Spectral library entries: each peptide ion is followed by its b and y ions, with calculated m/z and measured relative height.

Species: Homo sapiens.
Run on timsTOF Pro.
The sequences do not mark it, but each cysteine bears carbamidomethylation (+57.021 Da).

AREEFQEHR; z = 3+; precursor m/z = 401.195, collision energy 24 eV
228.146; 2163 b2
312.178; 4006 y2
357.188; 2944 b3
358.677; 390 y5²⁺
423.199; 2658 y6²⁺
441.220; 5214 y3
486.231; 9999 b4
514.233; 1489 b8²⁺
569.279; 1737 y4
633.299; 4362 b5
716.347; 355 y5
761.358; 3049 b6
845.390; 993 y6
890.400; 390 b7

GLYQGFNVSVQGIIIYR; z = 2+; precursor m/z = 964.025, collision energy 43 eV
334.176; 2275 b3
338.182; 3772 y2
451.266; 5810 y3
462.235; 4909 b4
519.256; 6884 b5
564.350; 9999 y4
666.325; 5746 b6
677.434; 2514 y5
734.456; 5268 y6
780.367; 4370 b7
862.515; 5390 y7
879.436; 3354 b8
961.583; 2575 y8
966.468; 3891 b9
1048.615; 6528 y9
1065.536; 599 b10
1147.683; 3293 y10
1193.595; 1317 b11
1261.726; 2695 y11
1363.700; 2455 b13
1408.795; 1377 y12
1465.816; 1197 y13
1593.875; 1317 y14

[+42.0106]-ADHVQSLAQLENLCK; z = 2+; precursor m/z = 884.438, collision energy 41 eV
307.143; 1566 y2
366.141; 9999 b3
420.228; 1687 y3
465.209; 4638 b4
534.270; 2890 y4
593.268; 2710 b5
663.313; 1988 y5
680.300; 4819 b6
776.397; 1326 y6
793.384; 3493 b7
864.421; 2048 b8
904.456; 3374 y7
975.493; 1385 y8
992.480; 1445 b9
1088.577; 2710 y9
1105.564; 663 b10
1175.609; 1385 y10
1234.606; 1265 b11
1303.667; 1988 y11
1461.733; 1205 b13

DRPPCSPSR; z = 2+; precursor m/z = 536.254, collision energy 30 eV
272.135; 9999 b2
446.236; 3076 y4
626.271; 8847 b5
703.319; 6537 y6
800.372; 6796 y7
897.388; 1538 b8